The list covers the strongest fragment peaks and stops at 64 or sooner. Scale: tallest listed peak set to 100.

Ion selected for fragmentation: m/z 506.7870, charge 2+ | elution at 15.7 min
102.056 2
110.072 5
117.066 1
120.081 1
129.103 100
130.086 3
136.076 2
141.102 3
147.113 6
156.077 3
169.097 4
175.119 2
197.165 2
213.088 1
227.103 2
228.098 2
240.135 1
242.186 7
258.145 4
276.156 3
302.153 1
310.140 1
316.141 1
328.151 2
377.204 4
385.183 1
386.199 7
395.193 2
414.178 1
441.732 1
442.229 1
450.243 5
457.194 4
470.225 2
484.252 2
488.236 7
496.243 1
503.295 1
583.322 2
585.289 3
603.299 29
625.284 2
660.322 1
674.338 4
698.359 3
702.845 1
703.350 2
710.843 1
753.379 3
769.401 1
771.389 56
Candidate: IKPAPETEK [99%]
Modifications: none | Elemental formula: C45H77N11O15 | Precursor error: -0.6 ppm | Bond coverage: 7 of 8 | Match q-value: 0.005 | Protein match: Complement C3 (C3, P01024) | Protein positions: 1367-1375 | Observed mass: 1011.559 Da | Termini: one end was not made by the enzyme
Fragment assignments: {"147.11": "y1", "276.16": "y2", "377.20": "y3", "603.30": "y5", "302.15": "y5^2+", "674.34": "y6", "771.39": "y7", "386.20": "y7^2+", "450.24": "y8^2+", "242.19": "b2", "129.10": "y1-H2O", "130.09": "y1-NH3", "258.15": "y2-H2O", "488.24": "y4-H2O", "585.29": "y5-H2O", "753.38": "y7-H2O", "441.73": "y8-NH3^2+", "141.10": "internal PA-CO", "169.10": "internal PA", "227.10": "internal PE", "310.14": "internal PET-H2O", "328.15": "internal PET", "395.19": "internal PAPE", "457.19": "internal PETE", "496.24": "internal PAPET", "625.28": "internal PAPETE", "102.06": "imm(E)"}

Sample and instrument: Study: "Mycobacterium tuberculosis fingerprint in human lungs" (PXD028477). The study covers Homo sapiens and Mycobacterium tuberculosis H37Rv. Sample conditions: material: exhaled breath condensate; extract: total protein, trypsin digest. Proteins were subjected to digestion with trypsin. Acquisition was done on Q Exactive HF-X.